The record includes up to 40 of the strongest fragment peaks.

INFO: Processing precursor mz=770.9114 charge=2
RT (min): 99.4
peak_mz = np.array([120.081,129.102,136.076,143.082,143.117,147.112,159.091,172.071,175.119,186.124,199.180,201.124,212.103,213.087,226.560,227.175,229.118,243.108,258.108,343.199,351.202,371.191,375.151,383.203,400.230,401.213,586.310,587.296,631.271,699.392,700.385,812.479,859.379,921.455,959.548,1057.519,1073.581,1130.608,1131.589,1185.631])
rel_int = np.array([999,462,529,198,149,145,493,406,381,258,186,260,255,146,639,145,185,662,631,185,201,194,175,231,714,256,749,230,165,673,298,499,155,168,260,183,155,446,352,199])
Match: NGALSFISTWIGKF (55%)
Measured neutral mass: 1539.808 Da
Fragment matches: immonium F (120.081) | b3 (243.108) | immonium W (159.091) | b2 (172.071) | y3 (351.202) | y10 (1185.631)

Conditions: The specimen is from Fervidobacterium pennivorans DSM 9078. Experimental condition: strain: DSM 9078; genome: CP003260. The proteins underwent trypsin digestion. MS instrument: Orbitrap Exploris 480.